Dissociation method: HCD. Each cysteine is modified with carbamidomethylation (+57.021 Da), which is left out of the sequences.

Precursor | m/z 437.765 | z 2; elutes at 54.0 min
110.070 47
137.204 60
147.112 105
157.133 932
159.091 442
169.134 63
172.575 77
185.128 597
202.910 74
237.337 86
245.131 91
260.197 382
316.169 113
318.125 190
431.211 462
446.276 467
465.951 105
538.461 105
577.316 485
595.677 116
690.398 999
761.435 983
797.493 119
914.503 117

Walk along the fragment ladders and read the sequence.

The precursor sits at m/z 437.765 with charge 2+, so the neutral mass is 873.515 Da.

Starting from water plus a proton (19.018), the y series reads from the C-terminus:
y1 147.112: +128.094 = K
y2 260.197: +113.085 = L/I
y3 446.276: +186.079 = W
y4 577.316: +131.040 = M
y5 690.398: +113.082 = L/I
y6 761.435: +71.037 = A
Last y ion to MH+: 113.09 = L/I

For the matched peptide, LALMWLK, the calculated mass is 873.515 Da. Caveat: nothing in these steps tells L from I.

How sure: 99%
Peak labels: 147.112 y1+, 157.133 a2+, 159.091 immonium W, 185.128 b2+, 245.131 int LM, 260.197 y2+, 316.169 int ALM, 318.125 int MW, 431.211 int LMW, 446.276 y3+, 577.316 y4+, 690.398 y5+, 761.435 y6+